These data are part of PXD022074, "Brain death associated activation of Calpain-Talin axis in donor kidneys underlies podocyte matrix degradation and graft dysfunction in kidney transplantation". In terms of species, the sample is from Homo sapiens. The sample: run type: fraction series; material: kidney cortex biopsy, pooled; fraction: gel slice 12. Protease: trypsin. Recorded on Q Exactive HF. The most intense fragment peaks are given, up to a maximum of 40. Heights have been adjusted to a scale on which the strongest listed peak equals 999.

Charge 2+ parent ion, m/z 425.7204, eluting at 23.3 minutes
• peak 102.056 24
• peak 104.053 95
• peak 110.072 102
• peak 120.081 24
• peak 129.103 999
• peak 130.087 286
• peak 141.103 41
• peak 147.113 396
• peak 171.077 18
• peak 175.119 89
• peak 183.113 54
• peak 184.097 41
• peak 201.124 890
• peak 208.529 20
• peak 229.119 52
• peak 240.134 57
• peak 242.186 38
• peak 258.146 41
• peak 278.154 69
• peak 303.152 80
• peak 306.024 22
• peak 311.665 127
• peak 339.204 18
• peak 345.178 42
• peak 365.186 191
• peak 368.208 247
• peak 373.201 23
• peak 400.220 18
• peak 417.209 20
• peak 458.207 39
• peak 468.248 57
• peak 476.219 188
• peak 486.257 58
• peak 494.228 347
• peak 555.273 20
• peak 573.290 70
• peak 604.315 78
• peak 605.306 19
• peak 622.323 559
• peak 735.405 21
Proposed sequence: DLKESMK
Estimated confidence: very high, 99%
Modifications: none
Molecular formula: C35H63N9O13S
Theoretical neutral mass: 849.4266 Da
Explained intensity: 91%
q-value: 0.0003
Precursor neutral mass: 849.426 Da
Residues whose order the peaks leave open: none
Peaks accounted for: 147.113 y1+, 278.154 y2+, 365.186 y3+, 494.228 y4+, 622.323 y5+, 311.665 y5++, 735.405 y6+, 368.208 y6++, 229.119 b2+, 486.257 b4+, 573.290 b5+, 129.103 y1-H2O+, 130.087 y1-NH3+, 476.219 y4-H2O+, 604.315 y5-H2O+, 303.152 y5-NH3++, 339.204 b3-H2O+, 468.248 b4-H2O+, 555.273 b5-H2O+, 201.124 a2+, 417.209 precursor-NH3++, 240.134 KE-H2O internal, 242.186 LK internal, 258.146 KE internal, 345.178 KES internal, 102.056 immonium E, 104.053 immonium M